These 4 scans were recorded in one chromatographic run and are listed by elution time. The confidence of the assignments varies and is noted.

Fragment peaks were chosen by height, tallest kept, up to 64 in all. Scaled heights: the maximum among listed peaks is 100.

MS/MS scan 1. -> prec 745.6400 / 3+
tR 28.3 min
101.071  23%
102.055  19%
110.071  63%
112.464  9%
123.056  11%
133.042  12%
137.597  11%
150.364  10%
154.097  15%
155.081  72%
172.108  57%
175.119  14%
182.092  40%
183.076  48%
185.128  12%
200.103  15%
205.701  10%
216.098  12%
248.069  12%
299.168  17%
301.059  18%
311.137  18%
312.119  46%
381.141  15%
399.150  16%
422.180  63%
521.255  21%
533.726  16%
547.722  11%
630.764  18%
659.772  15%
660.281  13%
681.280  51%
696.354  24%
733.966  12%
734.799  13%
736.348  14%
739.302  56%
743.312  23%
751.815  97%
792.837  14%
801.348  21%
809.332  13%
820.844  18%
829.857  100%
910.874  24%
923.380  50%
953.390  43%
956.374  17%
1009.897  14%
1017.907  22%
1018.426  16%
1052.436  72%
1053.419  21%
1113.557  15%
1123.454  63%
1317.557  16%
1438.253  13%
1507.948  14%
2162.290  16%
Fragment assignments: a1+ (101.071); E immonium (102.055); H immonium (110.071); C(cam) immonium (133.042); a2+ (172.108); y1+ (175.119); b2-H2O+ (182.092); b2-NH3+ (183.076); b2+ (200.103); internal SC(cam) (248.069); b3-H2O+ (311.137); b3-NH3+ (312.119); b4-NH3+ (399.150); y3+ (422.180); y4+ (521.255); b11-NH3++ (547.722); y10++ (630.764); y5+ (681.280); precursor-H2O+++ (739.302); y13++ (751.815); y14-NH3++ (792.837); y14++ (801.348); y6+ (809.332); y15-H2O++ (820.844); y15++ (829.857); y7+ (923.380); y17++ (953.390); y18++ (1017.907); y8+ (1052.436); y19++ (1053.419); y9+ (1123.454); y11+ (1317.557)
Proposed sequence: QAESC(cam)GVGQGHAENQC(cam)VSC(cam)R as its M+1 isotope
Match probability: 0.90
Other possibilities: none in contention

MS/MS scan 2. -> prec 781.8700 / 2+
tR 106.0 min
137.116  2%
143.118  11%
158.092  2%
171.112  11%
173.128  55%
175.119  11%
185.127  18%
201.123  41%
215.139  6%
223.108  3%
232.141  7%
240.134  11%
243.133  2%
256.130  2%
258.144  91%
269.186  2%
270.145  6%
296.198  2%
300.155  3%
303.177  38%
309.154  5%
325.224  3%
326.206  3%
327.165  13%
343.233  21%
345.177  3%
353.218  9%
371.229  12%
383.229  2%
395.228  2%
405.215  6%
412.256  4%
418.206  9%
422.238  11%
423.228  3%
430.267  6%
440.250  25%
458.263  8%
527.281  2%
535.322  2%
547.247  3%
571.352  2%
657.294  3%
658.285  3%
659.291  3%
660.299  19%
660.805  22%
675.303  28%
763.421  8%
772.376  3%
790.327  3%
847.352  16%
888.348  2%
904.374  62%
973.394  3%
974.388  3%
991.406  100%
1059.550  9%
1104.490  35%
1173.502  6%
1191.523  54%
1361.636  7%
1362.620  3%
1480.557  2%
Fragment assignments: internal LG-CO (143.118); y1-NH3+ (158.092); internal LG (171.112); a2+ (173.128); y1+ (175.119); b2+ (201.123); y2+ (232.141); b3-H2O+ (240.134); b3+ (258.144); y3+ (303.177); a4+ (343.233); internal SLSG (345.177); b4-H2O+ (353.218); b4+ (371.229); y4+ (418.206); a5+ (430.267); b5-H2O+ (440.250); b5+ (458.263); y5+ (547.247); y6-H2O+ (657.294); y6-NH3+ (658.285); y6-NH3+ M+1 (659.291); y6+ (675.303); precursor-H2O++ (772.376); y7+ (790.327); y8+ (847.352); y9+ (904.374); y10-H2O+ (973.394); y10-NH3+ (974.388); y10+ (991.406); y11+ (1104.490); y12-H2O+ (1173.502); y12+ (1191.523); y14+ (1361.636)
Proposed sequence: SLGLSLSGGDQEDAGR as its M+1 isotope
Match probability: 0.90
Other possibilities: none in contention

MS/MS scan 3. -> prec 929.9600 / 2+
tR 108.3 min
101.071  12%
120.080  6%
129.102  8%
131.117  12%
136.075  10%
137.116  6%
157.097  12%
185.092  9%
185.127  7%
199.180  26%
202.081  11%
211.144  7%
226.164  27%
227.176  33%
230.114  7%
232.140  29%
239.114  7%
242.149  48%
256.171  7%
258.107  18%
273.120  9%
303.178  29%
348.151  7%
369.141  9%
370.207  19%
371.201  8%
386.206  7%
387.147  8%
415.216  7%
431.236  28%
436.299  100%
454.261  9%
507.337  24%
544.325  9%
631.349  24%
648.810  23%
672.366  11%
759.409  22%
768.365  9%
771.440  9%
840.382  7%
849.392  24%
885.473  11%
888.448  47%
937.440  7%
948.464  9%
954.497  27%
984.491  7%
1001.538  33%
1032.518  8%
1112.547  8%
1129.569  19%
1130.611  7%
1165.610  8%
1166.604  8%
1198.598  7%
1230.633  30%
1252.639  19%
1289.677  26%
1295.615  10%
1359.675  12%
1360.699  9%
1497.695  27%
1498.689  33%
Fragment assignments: Q immonium (101.071); y2+ (232.140); b2+ (242.149); y3+ (303.178); internal QEE-H2O (369.141); b3+ (370.207); internal QEE (387.147); y4+ (431.236); y5+ (544.325); y6+ (631.349); y7+ (759.409); b7-NH3+ (840.382); y8+ (888.448); y9+ (1001.538); y11+ (1230.633); y12+ (1359.675)
Proposed sequence: LQQEETQLEQSIQAGR as its M+1 isotope
Match probability: 0.60
Other possibilities: LQQ(deam)EETQLEQSIQAGR (confidence 0.25)
Deamidation and a 13C precursor both add about 1 Da.

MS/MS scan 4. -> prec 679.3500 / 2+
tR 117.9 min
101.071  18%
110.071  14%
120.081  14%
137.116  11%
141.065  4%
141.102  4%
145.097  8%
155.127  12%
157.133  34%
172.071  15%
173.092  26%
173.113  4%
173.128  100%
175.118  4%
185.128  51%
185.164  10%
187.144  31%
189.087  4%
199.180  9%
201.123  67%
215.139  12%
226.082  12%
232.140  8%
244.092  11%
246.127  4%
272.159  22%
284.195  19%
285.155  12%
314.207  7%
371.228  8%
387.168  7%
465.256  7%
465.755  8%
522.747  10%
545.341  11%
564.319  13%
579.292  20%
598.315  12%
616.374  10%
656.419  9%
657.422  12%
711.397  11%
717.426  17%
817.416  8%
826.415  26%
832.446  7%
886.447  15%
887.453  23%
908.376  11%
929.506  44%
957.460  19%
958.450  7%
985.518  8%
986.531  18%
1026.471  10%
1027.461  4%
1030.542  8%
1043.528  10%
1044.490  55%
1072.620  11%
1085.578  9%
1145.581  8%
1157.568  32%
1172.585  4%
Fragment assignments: a2+ (157.133); y1+ (175.118); b2+ (185.128); y2+ (232.140); y9++ (465.256); y9++ M+1 (465.755); y5+ (545.341); y6+ (616.374); y7+ (717.426); y8+ (832.446); y9+ (929.506)
Proposed sequence: ALEN(deam)PDTASLLGR
Match probability: 0.90
Other possibilities: ALENPDTASLLGR as its M+1 isotope (confidence 0.10)
Deamidation and a 13C precursor both add about 1 Da.

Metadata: Species sampled: Homo sapiens. Protease used: trypsin. Fragmentation used: HCD.